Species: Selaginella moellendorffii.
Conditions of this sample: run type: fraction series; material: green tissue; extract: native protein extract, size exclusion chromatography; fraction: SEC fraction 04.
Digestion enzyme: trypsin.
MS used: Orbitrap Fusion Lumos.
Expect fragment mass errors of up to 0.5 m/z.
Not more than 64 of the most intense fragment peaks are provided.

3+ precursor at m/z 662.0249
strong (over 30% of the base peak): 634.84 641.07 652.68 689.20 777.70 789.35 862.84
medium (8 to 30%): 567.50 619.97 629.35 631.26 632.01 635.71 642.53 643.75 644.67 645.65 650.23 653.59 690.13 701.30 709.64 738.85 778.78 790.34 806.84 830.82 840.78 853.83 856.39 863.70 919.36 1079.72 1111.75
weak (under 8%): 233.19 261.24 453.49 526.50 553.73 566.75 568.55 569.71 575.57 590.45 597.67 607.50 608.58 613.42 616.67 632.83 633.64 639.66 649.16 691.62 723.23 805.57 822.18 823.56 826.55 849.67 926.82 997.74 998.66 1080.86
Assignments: a_2 at 233.19; b_2 at 261.24; y_5 at 567.50; y_5 13C at 568.55; b_5-H2O at 590.45; b_5 at 608.58; b_11^2 at 652.68; y_12^2 at 689.20; b_12^2 at 709.64; y_13^2 at 738.85; y_7 at 777.70; y_7 13C at 778.78; y_14^2 at 789.35; y_15-H2O^2 at 853.83; b_15^2 at 856.39; y_15^2 at 862.84; y_16^2 at 919.36; b_9 at 1079.72; b_9 13C at 1080.86
Top hit: M(ox)LM(ox)TVDENLKPLPVPVR
Reliability: firm, 99%
Modifications: oxidation on M1 and oxidation on M3 | Elemental formula: C87H150N22O26S2 | Intensity explained: 48% | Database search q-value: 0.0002 | Precursor neutral mass: 1983.053 Da